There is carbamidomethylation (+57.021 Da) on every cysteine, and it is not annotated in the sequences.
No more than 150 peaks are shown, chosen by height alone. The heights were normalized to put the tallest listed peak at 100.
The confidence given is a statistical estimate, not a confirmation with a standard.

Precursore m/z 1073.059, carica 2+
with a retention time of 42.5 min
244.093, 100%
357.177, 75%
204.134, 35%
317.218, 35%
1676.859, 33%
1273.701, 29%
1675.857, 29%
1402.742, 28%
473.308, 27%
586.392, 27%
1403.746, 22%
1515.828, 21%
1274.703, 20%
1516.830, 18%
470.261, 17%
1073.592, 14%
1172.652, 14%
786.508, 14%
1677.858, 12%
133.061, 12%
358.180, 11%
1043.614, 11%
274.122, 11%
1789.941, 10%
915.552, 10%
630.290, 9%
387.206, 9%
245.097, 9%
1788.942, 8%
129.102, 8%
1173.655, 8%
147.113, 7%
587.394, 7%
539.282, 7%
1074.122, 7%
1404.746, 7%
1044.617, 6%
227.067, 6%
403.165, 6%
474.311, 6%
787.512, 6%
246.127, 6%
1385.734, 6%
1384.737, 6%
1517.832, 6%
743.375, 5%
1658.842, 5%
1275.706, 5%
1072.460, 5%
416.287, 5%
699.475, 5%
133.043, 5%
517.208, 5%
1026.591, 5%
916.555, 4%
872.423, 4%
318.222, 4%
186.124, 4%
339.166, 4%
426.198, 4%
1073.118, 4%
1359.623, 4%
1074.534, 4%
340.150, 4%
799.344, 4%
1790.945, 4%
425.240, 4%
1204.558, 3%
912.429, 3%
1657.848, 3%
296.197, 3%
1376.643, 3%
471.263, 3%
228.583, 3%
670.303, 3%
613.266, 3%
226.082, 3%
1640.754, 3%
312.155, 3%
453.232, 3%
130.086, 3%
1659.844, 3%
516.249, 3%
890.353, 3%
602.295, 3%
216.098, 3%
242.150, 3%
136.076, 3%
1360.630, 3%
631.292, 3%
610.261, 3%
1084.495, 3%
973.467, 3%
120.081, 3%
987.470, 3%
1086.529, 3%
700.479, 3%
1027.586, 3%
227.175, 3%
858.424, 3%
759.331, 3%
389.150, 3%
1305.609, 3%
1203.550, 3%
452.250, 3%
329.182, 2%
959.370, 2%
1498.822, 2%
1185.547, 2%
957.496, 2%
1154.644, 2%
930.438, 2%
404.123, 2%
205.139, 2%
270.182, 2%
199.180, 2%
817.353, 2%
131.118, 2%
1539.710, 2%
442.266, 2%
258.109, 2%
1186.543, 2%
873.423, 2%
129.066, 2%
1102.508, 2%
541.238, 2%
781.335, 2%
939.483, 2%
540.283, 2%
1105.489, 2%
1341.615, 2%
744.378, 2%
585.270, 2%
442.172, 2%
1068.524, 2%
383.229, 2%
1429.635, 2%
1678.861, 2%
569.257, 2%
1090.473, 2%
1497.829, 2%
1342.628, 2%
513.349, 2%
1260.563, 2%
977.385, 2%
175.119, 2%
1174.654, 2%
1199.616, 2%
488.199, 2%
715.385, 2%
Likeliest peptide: DQLLCLETEQESILGVIGK, probability 99%
Calculated mass: 2144.1035 Da; Protein match: Centrosomal protein of 128 kDa (CEP128, Q6ZU80); Position in protein: 815-833; Precursor neutral mass: 2144.103 Da; Residues whose order the peaks leave open: D1-Q2
Peak labels:
147.11,y1
204.13,y2
317.22,y3
416.29,y4
473.31,y5
586.39,y6
699.48,y7
786.51,y8
915.55,y9
1043.61,y10
1172.65,y11
1273.70,y12
1402.74,y13
1515.83,y14
1675.86,y15
1788.94,y16
244.09,b2
357.18,b3
470.26,b4
630.29,b5
743.38,b6
872.42,b7
973.47,b8
1102.51,b9
129.10,y1-18
130.09,y1-17
186.12,y2-18
1026.59,y10-17
1154.64,y11-18
1384.74,y13-18
1497.83,y14-18
1657.85,y15-18
1658.84,y15-17
226.08,b2-18
227.07,b2-17
339.17,b3-18
340.15,b3-17
452.25,b4-18
453.23,b4-17
613.27,b5-17
1084.50,b9-18
216.10,a2
329.18,a3
442.27,a4
602.30,a5
715.39,a6
199.18,internal LL-28
227.18,internal LL
242.15,internal QL
246.13,internal LC-28
258.11,internal EQ
270.18,internal LGV
274.12,internal LC
387.21,internal LLC
403.17,internal CLE
488.20,internal ETEQ
516.25,internal LCLE
133.04,imm C(cam)
205.14,y2 isotope
245.10,b2 isotope
318.22,y3 isotope
358.18,b3 isotope
471.26,b4 isotope
474.31,y5 isotope
587.39,y6 isotope
631.29,b5 isotope
700.48,y7 isotope
744.38,b6 isotope
787.51,y8 isotope
873.42,b7 isotope
916.56,y9 isotope
1027.59,y10-17 isotope
1044.62,y10 isotope
1173.66,y11 isotope
1174.65,y11 2nd isotope
1274.70,y12 isotope
1275.71,y12 2nd isotope
1385.73,y13-18 isotope
1403.75,y13 isotope
1404.75,y13 2nd isotope
1498.82,y14-18 isotope
1516.83,y14 isotope
1517.83,y14 2nd isotope
1659.84,y15-17 isotope
1676.86,y15 isotope
1677.86,y15 2nd isotope
1678.86,y15 3rd isotope
1789.94,y16 isotope
1790.95,y16 2nd isotope

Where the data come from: The sample was prepared from Homo sapiens. The study characterises the protein content of stress granules in a neural human cell model carrying wild-type FUS or the ALS-linked FUS P525L mutant. Stress granules induced by arsenite were immunoprecipitated through GFP-tagged G3BP1, with beads-only controls, in triplicate. Sample conditions: material: stress granule immunoprecipitate; genotype: FUS wild type; treatment: anti-GFP pull-down (GFP-G3BP1); stress: sodium arsenite 0.5 mM. The digest was prepared with trypsin. Instrument and fragmentation method: Orbitrap Exploris 480, HCD.